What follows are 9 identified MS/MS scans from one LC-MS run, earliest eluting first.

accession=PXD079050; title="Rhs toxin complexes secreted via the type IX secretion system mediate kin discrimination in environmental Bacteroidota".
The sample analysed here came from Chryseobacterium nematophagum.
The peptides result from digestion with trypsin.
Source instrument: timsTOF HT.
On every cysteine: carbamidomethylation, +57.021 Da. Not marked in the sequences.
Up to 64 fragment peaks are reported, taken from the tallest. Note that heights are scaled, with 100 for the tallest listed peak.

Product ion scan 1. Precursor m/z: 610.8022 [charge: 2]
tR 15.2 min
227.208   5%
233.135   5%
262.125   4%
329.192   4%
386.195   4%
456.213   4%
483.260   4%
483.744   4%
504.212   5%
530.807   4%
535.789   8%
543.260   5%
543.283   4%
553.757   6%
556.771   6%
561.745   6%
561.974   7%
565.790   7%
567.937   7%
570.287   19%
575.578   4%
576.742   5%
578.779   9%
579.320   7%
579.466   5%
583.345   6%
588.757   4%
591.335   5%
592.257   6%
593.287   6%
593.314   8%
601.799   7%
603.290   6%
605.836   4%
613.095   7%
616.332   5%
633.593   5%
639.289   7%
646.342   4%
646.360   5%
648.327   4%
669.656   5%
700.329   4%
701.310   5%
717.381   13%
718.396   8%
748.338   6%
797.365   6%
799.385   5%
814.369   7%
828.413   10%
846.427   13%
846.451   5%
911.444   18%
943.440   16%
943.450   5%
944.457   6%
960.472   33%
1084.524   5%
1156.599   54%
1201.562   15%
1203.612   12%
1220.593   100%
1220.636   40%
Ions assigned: 233.14: a2 | 504.21: b4 | 601.80: precursor-H2O++ | 646.36: y5 | 717.38: y6 | 814.37: b7-NH3 | 828.41: y7-H2O | 846.43: y7 | 943.45: y8-NH3 | 960.47: y8 | 1220.59: precursor
Best match: M(+15.99)INEAQKENK, probable
Precursor mass error: +2.6 ppm
Protein's organism: Chryseobacterium nematophagum
Measured neutral mass: 1219.590 Da

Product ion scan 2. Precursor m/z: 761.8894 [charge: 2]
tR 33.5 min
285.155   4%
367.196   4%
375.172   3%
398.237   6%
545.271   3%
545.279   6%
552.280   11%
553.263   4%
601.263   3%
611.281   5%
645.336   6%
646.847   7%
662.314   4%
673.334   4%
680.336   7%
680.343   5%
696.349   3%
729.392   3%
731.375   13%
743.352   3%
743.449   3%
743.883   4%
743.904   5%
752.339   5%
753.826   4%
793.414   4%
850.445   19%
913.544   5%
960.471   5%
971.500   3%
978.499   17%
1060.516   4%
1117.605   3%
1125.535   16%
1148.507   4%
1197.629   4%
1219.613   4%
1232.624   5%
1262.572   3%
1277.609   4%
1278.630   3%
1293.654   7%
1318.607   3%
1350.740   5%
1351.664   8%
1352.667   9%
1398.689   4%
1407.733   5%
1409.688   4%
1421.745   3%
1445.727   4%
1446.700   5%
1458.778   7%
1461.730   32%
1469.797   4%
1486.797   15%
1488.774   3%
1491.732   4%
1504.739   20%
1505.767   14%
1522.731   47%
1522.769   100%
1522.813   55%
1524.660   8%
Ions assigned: 285.16: b3 | 367.20: y3 | 398.24: b4 | 545.28: b5 | 552.28: y5 | 645.34: a6 | 673.33: b6 | 680.34: y6 | 793.41: y7 | 850.45: y8 | 971.50: b9 | 978.50: y9 | 1125.54: y10 | 1352.67: y12 | 1522.77: precursor
Best match: AVNLM(+15.99)QGLQANYGK, confident
Precursor mass error: +2.2 ppm
Protein's organism: Chryseobacterium nematophagum
Measured neutral mass: 1521.764 Da

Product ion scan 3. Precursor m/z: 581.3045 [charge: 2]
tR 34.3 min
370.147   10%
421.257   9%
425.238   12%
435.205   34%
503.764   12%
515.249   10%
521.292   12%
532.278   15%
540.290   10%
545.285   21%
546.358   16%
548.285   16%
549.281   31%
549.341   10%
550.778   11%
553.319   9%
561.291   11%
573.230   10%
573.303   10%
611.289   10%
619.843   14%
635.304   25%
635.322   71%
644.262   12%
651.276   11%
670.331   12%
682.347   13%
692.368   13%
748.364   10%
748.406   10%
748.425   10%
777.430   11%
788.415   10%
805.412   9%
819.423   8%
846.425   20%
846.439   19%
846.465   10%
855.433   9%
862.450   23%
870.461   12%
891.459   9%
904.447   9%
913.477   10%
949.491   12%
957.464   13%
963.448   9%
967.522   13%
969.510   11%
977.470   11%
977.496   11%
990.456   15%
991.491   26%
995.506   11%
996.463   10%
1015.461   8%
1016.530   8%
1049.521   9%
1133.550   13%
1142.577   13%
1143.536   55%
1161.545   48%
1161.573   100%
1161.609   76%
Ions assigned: 435.21: y4 | 548.29: y5 | 635.32: y6 | 748.41: y7 | 862.45: y8 | 991.49: y9
Best match: GLENISIGCAK, confident
Precursor mass error: +7.3 ppm
Measured neutral mass: 1160.594 Da

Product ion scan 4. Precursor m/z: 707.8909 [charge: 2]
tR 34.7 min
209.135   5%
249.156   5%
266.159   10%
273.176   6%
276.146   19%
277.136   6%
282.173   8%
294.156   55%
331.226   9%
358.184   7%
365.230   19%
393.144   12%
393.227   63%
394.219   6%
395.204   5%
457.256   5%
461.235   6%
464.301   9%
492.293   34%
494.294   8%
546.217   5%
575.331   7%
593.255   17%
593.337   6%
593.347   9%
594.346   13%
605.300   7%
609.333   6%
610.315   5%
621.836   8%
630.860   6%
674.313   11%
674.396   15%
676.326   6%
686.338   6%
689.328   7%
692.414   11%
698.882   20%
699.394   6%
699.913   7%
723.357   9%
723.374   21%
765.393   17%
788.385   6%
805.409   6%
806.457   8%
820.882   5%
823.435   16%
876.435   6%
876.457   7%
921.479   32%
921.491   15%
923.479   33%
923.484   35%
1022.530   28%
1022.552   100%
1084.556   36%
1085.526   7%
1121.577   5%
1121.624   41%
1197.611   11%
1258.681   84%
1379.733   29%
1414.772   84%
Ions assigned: 266.16: a3 | 276.15: b3-H2O | 294.16: b3 | 365.23: a4 | 393.14: internal NDY | 393.23: b4 | 461.24: b9++ | 464.30: a5 | 492.29: b5 | 494.29: y4 | 575.33: b6-H2O | 593.34: b6 | 609.33: y5 | 674.40: b7-H2O | 692.41: b7 | 698.88: precursor-H2O++ | 723.37: y6 | 805.41: y7-NH3 | 806.46: b8 | 921.48: b9 | 923.48: y8 | 1022.55: y9 | 1084.56: b10 | 1121.62: y10 | 1197.61: b11 | 1258.68: y11 | 1414.77: precursor
Best match: GVHVVTVNDYLAK, confident
Precursor mass error: +4.0 ppm
Protein's organism: Chryseobacterium nematophagum
Measured neutral mass: 1413.767 Da

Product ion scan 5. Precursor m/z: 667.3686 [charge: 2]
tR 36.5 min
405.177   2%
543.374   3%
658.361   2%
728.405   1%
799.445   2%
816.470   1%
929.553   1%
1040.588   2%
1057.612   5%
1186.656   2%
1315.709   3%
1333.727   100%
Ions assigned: 405.18: b3 | 543.37: y4 | 658.36: precursor-H2O++ | 728.41: y6-NH3 | 799.45: y7-NH3 | 816.47: y7 | 929.55: y8 | 1040.59: y9-NH3 | 1057.61: y9 | 1186.66: y10 | 1333.73: precursor
Best match: FEQLASDLVRR, confident
Precursor mass error: +5.7 ppm
Protein's organism: Chryseobacterium nematophagum
Measured neutral mass: 1332.723 Da

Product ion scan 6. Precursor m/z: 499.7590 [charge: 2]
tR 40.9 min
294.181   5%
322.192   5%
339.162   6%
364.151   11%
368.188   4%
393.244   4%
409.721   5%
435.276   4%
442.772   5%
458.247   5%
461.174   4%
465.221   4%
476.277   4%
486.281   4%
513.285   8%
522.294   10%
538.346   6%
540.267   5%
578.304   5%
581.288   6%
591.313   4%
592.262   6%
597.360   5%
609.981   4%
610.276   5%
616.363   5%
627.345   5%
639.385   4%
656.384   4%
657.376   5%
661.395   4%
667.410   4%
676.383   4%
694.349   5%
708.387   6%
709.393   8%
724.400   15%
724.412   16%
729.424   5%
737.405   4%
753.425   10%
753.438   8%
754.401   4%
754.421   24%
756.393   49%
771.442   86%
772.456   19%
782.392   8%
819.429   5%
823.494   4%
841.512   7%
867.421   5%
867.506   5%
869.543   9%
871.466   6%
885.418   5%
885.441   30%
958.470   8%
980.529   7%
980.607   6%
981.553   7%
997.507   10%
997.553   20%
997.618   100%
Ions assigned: 294.18: y2 | 393.24: y3 | 522.29: y4 | 756.39: y6 | 867.42: y7-H2O | 885.44: y7
Best match: IESFEVFK, probable
Precursor mass error: -8.6 ppm
Protein's organism: Chryseobacterium nematophagum
Measured neutral mass: 997.503 Da

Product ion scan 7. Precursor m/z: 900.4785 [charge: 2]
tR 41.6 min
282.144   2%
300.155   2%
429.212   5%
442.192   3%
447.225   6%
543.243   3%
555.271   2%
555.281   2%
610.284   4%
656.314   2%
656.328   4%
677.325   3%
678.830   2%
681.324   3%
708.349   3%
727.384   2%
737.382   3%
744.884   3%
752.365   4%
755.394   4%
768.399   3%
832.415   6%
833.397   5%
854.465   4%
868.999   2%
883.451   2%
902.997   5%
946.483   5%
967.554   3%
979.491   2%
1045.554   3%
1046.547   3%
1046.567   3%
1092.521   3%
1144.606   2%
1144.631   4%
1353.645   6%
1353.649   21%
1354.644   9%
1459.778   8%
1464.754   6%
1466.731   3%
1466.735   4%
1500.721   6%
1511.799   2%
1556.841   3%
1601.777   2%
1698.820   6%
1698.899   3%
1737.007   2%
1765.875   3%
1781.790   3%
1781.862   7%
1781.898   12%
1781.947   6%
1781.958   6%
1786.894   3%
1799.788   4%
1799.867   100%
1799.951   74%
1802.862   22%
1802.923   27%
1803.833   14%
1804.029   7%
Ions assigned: 300.16: a3 | 442.19: b4 | 543.24: b5 | 656.33: b6 | 737.38: b7-H2O | 755.39: b7 | 833.40: y7 | 854.47: b8 | 946.48: y8 | 967.55: b9 | 1045.55: y9 | 1144.63: y10 | 1698.90: y15 | 1799.95: precursor
Best match: TPENTLVVIDQDSLQK, probable
Precursor mass error: +6.2 ppm
Protein's organism: Chryseobacterium nematophagum
Measured neutral mass: 1798.942 Da
Probable co-eluting peptide: TPTFPYNNLAADYNAK, 2+, precursor 900.44. Ions: 447.23: b4 | 610.28: y5 | 681.32: y6 | 752.37: y7 | 979.49: y9 | 1353.65: y12 | 1500.72: y13 | 1698.82: y15

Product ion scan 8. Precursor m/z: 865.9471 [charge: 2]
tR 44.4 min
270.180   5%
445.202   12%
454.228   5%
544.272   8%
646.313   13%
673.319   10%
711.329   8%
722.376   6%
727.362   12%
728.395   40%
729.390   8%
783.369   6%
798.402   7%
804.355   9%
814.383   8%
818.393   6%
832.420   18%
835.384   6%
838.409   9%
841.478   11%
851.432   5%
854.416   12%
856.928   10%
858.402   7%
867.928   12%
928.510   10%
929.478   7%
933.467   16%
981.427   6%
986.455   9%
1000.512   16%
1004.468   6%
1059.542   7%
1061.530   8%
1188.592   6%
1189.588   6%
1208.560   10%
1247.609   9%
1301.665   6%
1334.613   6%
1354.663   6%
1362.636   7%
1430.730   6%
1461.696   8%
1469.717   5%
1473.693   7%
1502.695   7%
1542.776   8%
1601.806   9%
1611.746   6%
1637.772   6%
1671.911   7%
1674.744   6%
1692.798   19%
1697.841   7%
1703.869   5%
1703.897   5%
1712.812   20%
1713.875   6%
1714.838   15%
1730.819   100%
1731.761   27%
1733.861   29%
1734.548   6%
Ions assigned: 270.18: b3 | 646.31: y6 | 727.36: y7-H2O | 798.40: b7 | 832.42: y8 | 856.93: precursor-H2O++ | 933.47: y9 | 1061.53: y10 | 1247.61: y11 | 1362.64: y12 | 1461.70: y13 | 1542.78: y14-H2O
Best match: GLVVDWQTSVGNVDNK, probable
Precursor mass error: +9.3 ppm
Measured neutral mass: 1729.880 Da

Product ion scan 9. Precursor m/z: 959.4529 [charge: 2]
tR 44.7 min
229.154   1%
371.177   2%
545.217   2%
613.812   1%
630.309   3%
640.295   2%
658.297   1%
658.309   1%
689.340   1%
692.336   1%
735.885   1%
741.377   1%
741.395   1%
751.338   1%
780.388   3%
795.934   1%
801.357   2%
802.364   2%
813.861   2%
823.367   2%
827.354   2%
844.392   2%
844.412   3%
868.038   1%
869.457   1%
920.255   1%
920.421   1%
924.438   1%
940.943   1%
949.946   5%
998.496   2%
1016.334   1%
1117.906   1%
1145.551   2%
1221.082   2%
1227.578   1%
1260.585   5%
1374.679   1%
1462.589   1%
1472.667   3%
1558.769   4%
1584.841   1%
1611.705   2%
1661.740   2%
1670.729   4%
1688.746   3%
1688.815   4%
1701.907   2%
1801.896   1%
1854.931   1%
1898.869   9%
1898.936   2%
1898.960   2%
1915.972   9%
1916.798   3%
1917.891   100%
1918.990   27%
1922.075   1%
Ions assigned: 545.22: b5 | 630.31: a6 | 640.30: b6-H2O | 658.31: b6 | 741.40: y6 | 844.41: y14++ | 869.46: y7 | 998.50: y8 | 1145.55: y9 | 1260.59: y10 | 1558.77: y13 | 1917.89: precursor
Best match: TEEGQIDFEQDFFGKK, probable
Precursor mass error: +6.3 ppm
Protein's organism: Chryseobacterium nematophagum
Measured neutral mass: 1916.891 Da